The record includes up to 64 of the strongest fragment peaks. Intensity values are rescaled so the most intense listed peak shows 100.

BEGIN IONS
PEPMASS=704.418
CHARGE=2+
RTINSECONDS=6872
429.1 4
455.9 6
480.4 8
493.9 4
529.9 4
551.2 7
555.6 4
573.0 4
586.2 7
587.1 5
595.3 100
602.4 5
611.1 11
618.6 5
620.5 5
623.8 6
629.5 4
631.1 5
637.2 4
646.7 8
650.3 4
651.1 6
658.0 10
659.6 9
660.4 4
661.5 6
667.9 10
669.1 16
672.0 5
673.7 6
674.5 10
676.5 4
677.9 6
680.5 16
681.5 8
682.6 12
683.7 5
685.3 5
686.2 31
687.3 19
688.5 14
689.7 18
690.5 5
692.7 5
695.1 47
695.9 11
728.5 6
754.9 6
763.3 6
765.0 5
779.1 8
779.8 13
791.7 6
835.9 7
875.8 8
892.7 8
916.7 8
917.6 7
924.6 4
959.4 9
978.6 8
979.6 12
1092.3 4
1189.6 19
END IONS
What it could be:
  MSPLSIVTVLVDK(+6) - 98%
Monoisotopic mass: 1406.8150 Da; Matched intensity: 38%; Bonds covered: 6 of 12; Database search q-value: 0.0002; Protein: Acyl-coenzyme A thioesterase 9, mitochondrial (Acot9, Q9R0X4); Residues whose order the peaks leave open: M1-S2, P3-L4, T8-V9, L10-K13
Assignments:
- b4, 429.1
- y4, 480.4
- y11^2, 595.3
- b6, 629.5
- y6, 680.5
- y6 iso1, 681.5
- precursor-H2O^2, 695.1
- b7, 728.5
- y7, 779.8
- y8, 892.7
- y9, 979.6
- y11, 1189.6

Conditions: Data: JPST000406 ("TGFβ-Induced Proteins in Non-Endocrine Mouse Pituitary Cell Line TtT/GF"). The sample analysed here came from Mus musculus. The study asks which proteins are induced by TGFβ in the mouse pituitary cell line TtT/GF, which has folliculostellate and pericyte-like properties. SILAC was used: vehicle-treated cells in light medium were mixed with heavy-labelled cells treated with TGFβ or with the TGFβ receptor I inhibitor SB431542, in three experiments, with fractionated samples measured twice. The digest was prepared with trypsin. What were the spectra measured on? LTQ Orbitrap. Low-resolution MS/MS; allow 0.5 m/z on fragment masses.